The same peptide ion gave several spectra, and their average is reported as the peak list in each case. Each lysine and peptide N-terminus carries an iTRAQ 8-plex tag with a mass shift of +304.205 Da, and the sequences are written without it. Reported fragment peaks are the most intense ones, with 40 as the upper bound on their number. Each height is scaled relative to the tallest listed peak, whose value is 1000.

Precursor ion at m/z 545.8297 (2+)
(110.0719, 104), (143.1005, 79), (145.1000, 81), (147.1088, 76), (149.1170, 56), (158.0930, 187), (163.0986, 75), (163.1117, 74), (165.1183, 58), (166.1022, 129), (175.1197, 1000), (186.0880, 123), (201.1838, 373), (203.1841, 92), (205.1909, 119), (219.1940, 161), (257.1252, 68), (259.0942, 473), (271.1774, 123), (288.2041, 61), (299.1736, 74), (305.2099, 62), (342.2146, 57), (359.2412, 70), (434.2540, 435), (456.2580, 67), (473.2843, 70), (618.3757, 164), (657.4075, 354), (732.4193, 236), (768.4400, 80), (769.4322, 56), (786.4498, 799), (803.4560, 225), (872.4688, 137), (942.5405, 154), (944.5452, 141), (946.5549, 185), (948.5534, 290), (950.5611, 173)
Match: ELANAIR (prob. 99%)
Elemental formula: C40[13C]7H83N14[15N]O14 | Calculated monoisotopic mass: 1089.6449 Da | Bonds covered: 5 of 6 | Source protein: Transketolase 1 (tktA, P27302) | Protein positions: 6-12 | Protein's organism: Escherichia coli | Order taken from the database: L2-A3
Ions assigned:
| m/z | ion |
|---|---|
| 175.1197 | y1 |
| 434.2540 | b1 |
| 657.4075 | y6 |
| 732.4193 | b4 |
| 803.4560 | b5 |
| 158.0930 | y1-17 |
| 618.3757 | b3 |
| 186.0880 | internal-AN |
| 271.1774 | y2-17 |
| 299.1736 | internal-LAN |
| 473.2843 | y4 |
| 359.2412 | y3 |
| 257.1252 | internal-ANA |
| 456.2580 | y4-17 |
| 305.2099 | tag ion |
| 288.2041 | y2 |
| 342.2146 | y3-17 |

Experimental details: Sampled organism(s): Escherichia coli. The spectra were recorded with HCD fragmentation.